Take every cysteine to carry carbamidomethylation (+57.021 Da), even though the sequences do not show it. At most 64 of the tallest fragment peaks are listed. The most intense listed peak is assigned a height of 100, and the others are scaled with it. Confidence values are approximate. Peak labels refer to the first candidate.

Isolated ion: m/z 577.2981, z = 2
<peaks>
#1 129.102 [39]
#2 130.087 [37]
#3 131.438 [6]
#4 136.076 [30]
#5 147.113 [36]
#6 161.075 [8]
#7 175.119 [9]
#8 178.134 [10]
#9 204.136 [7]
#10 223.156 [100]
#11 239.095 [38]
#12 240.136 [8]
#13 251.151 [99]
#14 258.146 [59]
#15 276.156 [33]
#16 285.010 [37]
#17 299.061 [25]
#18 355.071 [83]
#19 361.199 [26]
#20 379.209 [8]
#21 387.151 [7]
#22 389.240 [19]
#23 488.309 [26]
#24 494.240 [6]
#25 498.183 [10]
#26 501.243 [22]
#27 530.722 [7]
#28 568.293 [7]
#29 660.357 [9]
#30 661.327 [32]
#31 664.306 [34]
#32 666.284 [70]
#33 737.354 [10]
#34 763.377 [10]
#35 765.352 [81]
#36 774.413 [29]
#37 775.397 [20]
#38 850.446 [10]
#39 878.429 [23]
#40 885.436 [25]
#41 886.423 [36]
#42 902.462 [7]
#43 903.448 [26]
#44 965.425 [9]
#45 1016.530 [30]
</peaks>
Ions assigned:
129.102 → y1-H2O
130.087 → y1-NH3
147.113 → y1
223.156 → a2
251.151 → b2
258.146 → y2-H2O
276.156 → y2
361.199 → b3-H2O
379.209 → b3
387.151 → int(DGDV)
389.240 → y3
488.309 → y4
494.240 → b4
568.293 → precursor-H2O++
660.357 → y6
666.284 → b6
737.354 → a7
765.352 → b7
850.446 → a8
878.429 → b8
885.436 → y8-H2O
886.423 → y8-NH3
903.448 → y8
1016.530 → y9
Ranked matches:
- HLQDGDVIEK (0.99)
Modified residues: none; Theoretical neutral mass: 1152.5775 Da; Mass error: +3.6 ppm; Intensity explained: 65%; Backbone bonds with an ion: 8 of 9; Neutral mass: 1152.582 Da; Peptide ends: one end was not made by the enzyme

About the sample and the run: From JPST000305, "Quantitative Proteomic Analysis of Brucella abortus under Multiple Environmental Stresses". Organism of origin: Brucella abortus. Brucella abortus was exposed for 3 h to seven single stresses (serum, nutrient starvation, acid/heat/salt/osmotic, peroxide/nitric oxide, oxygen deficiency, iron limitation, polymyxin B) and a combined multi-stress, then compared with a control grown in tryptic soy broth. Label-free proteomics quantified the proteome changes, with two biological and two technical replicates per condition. The sample: strain: 104-M; material: cells. For digestion, trypsin was used. Note that the instrument was Q Exactive.